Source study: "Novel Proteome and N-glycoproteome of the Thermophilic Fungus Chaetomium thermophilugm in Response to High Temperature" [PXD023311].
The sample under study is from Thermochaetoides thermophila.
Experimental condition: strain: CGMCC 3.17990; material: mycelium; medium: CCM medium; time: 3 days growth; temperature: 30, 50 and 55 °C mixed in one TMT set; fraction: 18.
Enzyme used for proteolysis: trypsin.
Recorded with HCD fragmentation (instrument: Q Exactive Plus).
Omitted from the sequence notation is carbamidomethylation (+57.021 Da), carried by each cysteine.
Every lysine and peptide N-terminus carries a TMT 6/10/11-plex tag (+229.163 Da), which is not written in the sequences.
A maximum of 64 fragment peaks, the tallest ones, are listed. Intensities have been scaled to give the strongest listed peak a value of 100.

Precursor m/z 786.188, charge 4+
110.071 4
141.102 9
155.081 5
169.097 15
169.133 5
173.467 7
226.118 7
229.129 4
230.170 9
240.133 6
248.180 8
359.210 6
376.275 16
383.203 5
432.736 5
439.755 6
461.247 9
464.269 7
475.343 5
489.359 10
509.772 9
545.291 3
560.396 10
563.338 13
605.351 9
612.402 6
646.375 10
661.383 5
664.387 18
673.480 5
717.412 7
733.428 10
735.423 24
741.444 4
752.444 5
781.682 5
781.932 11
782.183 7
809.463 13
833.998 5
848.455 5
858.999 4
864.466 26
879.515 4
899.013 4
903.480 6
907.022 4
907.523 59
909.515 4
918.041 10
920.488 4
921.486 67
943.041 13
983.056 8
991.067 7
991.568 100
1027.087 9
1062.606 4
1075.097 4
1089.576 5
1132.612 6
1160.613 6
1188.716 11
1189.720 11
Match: AYVTAEGPAAPAPVNNALKDKLDE
Certainty: secure
Also possible: none found
Modifications: only the fixed ones | Chemical formula: C132[13C]12H232N31[15N]3O43 | Calculated monoisotopic mass: 3140.7326 Da | Share of listed intensity explained: 73% | Backbone bonds with an ion: 16 of 23 | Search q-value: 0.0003 | Protein: Putative short-chain protein (CTHT_0010790, G0S0P8) | Species: Chaetomium thermophilum | Stretches of unproven order: A1-Y2, N16-K19, K21-E24
Annotated peaks:
733.43	y4
848.46	y5
752.44	y9(2+)
809.46	y10(2+)
859.00	y11(2+)
907.52	y12(2+)
605.35	y12(3+)
943.04	y13(2+)
991.57	y14(2+)
661.38	y14(3+)
1027.09	y15(2+)
1062.61	y16(2+)
464.27	b2
563.34	b3
664.39	b4
735.42	b5
864.47	b6
921.49	b7
1089.58	b9
1160.61	b10
899.01	y12-17(2+)
983.06	y14-17(2+)
646.38	b4-18
717.41	b5-18
903.48	b7-18
1132.61	a10
781.68	prec-18(4+)
781.93	prec-17(4+)
141.10	int(PA-28)
155.08	int(GP)
169.10	int(PA)
226.12	int(GPA)
240.13	int(PAA)
230.17	intact tag
782.18	prec-17(4+)+i